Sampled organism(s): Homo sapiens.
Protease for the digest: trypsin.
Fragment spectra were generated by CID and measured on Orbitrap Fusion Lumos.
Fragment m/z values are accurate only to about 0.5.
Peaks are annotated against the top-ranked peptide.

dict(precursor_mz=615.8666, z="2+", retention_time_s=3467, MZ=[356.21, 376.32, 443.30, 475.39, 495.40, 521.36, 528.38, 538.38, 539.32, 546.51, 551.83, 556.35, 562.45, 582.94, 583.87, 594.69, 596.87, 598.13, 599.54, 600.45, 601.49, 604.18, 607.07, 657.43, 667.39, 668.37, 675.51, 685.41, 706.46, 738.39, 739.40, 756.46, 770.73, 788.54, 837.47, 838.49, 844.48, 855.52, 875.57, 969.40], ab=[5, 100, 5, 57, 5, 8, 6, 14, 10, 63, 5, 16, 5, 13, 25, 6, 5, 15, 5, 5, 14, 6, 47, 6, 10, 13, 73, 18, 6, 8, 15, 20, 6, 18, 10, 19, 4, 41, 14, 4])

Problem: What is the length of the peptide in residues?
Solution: Peptide length = 10 residues.

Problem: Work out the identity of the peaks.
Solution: 376.32 = y1 | 475.39 = y2 | 546.51 = y3 | 675.51 = y4 | 788.54 = y5 | 875.57 = y6 | 495.40 = y7++ | 551.83 = y8++ | 356.21 = b4 | 443.30 = b5 | 556.35 = b6 | 685.41 = b7 | 756.46 = b8 | 855.52 = b9 | 538.38 = b6-H2O | 667.39 = b7-H2O | 668.37 = b7-NH3 | 738.39 = b8-H2O | 739.40 = b8-NH3 | 837.47 = b9-H2O | 838.49 = b9-NH3 | 607.07 = parent-H2O++

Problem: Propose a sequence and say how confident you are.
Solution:
- AGLNSLEAVK(tmt) (99%)

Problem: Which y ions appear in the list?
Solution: y1, y2, y3, y4, y5, y6, y7 and y8.